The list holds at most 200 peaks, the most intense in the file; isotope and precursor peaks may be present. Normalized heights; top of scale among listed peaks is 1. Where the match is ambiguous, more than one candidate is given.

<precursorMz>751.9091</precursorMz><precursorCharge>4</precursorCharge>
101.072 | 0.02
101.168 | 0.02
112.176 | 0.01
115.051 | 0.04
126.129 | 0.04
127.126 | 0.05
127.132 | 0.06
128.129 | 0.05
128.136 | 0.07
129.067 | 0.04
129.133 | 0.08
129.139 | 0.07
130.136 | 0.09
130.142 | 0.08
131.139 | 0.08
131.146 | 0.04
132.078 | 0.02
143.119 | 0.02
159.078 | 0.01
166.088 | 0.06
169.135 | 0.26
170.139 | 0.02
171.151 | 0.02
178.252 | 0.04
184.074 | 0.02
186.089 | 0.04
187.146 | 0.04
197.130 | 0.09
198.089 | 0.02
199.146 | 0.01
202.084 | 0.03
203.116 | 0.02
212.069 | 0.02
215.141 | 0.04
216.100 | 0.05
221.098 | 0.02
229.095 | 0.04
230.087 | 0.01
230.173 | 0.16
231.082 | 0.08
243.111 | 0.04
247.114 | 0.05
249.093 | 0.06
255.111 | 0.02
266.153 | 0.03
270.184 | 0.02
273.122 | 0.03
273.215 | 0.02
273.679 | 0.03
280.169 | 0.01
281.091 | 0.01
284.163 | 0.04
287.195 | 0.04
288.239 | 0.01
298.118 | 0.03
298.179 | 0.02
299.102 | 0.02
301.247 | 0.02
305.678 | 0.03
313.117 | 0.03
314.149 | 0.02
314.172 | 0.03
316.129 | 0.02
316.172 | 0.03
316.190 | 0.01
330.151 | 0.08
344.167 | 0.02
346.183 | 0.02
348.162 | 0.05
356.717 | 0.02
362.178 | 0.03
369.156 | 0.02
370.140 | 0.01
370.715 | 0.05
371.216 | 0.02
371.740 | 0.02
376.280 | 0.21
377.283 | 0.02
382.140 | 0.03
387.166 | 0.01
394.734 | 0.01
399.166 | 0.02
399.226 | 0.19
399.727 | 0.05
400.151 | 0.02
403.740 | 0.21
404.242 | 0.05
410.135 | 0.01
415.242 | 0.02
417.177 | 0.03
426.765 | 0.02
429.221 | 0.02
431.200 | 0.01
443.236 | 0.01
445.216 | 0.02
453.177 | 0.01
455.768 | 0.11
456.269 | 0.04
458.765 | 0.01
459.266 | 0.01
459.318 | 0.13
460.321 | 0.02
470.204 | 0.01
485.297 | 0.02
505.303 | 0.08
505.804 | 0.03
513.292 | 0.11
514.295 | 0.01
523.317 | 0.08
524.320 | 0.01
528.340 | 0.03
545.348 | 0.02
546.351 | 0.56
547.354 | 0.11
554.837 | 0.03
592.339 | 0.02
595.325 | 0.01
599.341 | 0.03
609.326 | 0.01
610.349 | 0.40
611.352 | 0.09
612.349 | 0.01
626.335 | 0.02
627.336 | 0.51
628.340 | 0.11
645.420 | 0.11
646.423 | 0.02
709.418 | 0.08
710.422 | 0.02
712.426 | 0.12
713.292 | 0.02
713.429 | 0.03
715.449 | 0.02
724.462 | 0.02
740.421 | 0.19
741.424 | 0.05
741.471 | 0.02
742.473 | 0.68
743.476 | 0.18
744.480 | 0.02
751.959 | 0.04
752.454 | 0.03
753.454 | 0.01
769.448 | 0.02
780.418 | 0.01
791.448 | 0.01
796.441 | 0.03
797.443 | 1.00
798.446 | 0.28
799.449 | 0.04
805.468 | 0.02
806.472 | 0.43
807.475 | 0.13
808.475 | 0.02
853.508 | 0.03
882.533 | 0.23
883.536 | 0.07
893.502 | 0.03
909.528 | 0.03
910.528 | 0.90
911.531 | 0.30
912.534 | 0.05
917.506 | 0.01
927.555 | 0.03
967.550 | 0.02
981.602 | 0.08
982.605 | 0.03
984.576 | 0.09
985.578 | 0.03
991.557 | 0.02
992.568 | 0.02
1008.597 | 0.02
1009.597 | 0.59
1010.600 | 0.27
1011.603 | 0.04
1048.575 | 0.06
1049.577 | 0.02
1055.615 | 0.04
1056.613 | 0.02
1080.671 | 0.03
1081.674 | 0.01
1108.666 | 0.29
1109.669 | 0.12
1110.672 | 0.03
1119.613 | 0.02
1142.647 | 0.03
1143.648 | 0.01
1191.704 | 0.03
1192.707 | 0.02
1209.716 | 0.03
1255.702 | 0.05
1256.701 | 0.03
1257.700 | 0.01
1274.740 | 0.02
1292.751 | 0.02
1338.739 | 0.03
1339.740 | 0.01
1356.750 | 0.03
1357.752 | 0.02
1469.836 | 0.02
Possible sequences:
1. [+229.1629]-GPENIGLVVM[+15.9949]TITNNSAGGQPVSM[+15.9949]K[+229.1629] (99%)
Mods: a TMT 6/10/11-plex tag on the N-terminus, oxidation on M10, oxidation on M24 and a TMT 6/10/11-plex tag on K25
Calculated monoisotopic mass: 3003.5775 Da
Explained intensity: 88%
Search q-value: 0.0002
Protein match: Tryptophanase (tnaA, Q24Q61)
Protein's organism: Desulfitobacterium hafniense
Neutral mass: 3003.607 Da
Residues the ladder does not order: P2-E3, T13-S16, G19-Q20
Annotated peaks: 101.07 is imm. Q; 115.05 is internal-GG; 126.13 is reporter; 127.13 is reporter; 127.13 is reporter; 128.13 is reporter; 128.14 is reporter; 129.07 is internal-AG; 129.13 is reporter; 129.14 is reporter; 130.14 is reporter; 130.14 is reporter; 131.14 is reporter; 131.15 is reporter; 159.08 is internal-SA; 169.14 is internal-PV-CO; 170.14 is internal-PV-CO 13C; 171.15 is internal-VV-CO; 184.07 is internal-NS-H2O; 186.09 is internal-GQ; 187.15 is internal-TI-CO; 197.13 is internal-PV; 198.09 is internal-TN-H2O; 199.15 is internal-VV; 202.08 is internal-NS; 215.14 is internal-TI; 216.10 is internal-TN; 221.10 is internal-M[+15.9949]T-CO; 229.10 is internal-NN; 230.17 is intact tag; 231.08 is internal-M[+15.9949]T-H2O; 243.11 is internal-GGQ; 247.11 is internal-VM[+15.9949]; 249.09 is internal-M[+15.9949]T; 255.11 is internal-NSA-H2O; 266.15 is internal-PVS-H2O; 270.18 is internal-GLV; 273.12 is internal-NSA; 273.68 is y3-CH4SO++; 284.16 is internal-PVS; 287.20 is b1; 298.12 is internal-NNS-H2O; 298.18 is internal-TIT-H2O; 305.68 is y3++; 314.15 is internal-AGGQ; 316.13 is internal-NNS; 316.19 is internal-TIT; 330.15 is internal-VM[+15.9949]T-H2O; 344.17 is internal-M[+15.9949]TI-H2O; 346.18 is internal-VVM[+15.9949]; 348.16 is internal-VM[+15.9949]T; 362.18 is internal-M[+15.9949]TI; 371.74 is y5-CH4SO++; 376.28 is y1; 377.28 is y1 13C; 387.17 is internal-NNSA; 394.73 is y5-H2O++; 403.74 is y5++; 404.24 is y5++ 13C; 417.18 is internal-TNNS; 431.20 is internal-PVSM[+15.9949]; 458.77 is y6-H2O++; 459.27 is internal-LVVM[+15.9949]; 459.32 is y2-CH4SO; 460.32 is y2-CH4SO 13C; 485.30 is a3; 505.30 is y2-H2O; 513.29 is b3; 514.30 is b3 13C; 523.32 is y2; 524.32 is y2 13C; 546.35 is y3-CH4SO; 547.35 is y3-CH4SO 13C; 592.34 is y3-H2O; 599.34 is a4; 609.33 is b4-H2O; 610.35 is y3; 611.35 is y3 13C; 627.34 is b4; 628.34 is b4 13C; 645.42 is y4-CH4SO; 646.42 is y4-CH4SO 13C; 709.42 is y4; 710.42 is y4 13C; 712.43 is a5; 713.43 is a5 13C; 740.42 is b5; 741.42 is b5 13C; 742.47 is y5-CH4SO; 743.48 is y5-CH4SO 13C; 744.48 is y5-CH4SO 13C2; 769.45 is a6; 780.42 is b6-NH3; 797.44 is b6; 798.45 is b6 13C; 799.45 is b6 13C2; 806.47 is y5; 807.48 is y5 13C; 808.48 is y5 13C2; 882.53 is a7; 883.54 is a7 13C; 893.50 is b7-NH3; 910.53 is b7; 911.53 is b7 13C; 912.53 is b7 13C2; 917.51 is y6-NH3; 927.56 is y7-CH4SO; 981.60 is a8; 982.61 is a8 13C; 984.58 is y8-CH4SO; 985.58 is y8-CH4SO 13C; 991.56 is y7; 992.57 is b8-NH3; 1009.60 is b8; 1010.60 is b8 13C; 1011.60 is b8 13C2; 1048.58 is y8; 1049.58 is y8 13C; 1055.62 is y9-CH4SO; 1056.61 is y9-CH4SO 13C; 1080.67 is a9; 1081.67 is a9 13C; 1108.67 is b9; 1109.67 is b9 13C; 1110.67 is b9 13C2; 1119.61 is y9; 1142.65 is y10-CH4SO; 1143.65 is y10-CH4SO 13C; 1191.70 is b10-CH4SO; 1192.71 is b10-CH4SO 13C; 1255.70 is b10; 1256.70 is b10 13C; 1257.70 is b10 13C2; 1292.75 is b11-CH4SO; 1338.74 is b11-H2O; 1339.74 is b11-H2O 13C; 1356.75 is b11; 1357.75 is b11 13C; 1469.84 is b12

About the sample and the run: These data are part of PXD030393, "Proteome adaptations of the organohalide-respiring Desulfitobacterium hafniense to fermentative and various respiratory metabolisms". The specimen is from Desulfitobacterium hafniense DCB-2. Conditions of this sample: strain: DCB-2; material: cells; extract: OFF-Gel peptide fraction; fraction: 07. Cleaved with trypsin. Instrument used: Orbitrap Fusion Lumos. Fragmentation used: HCD.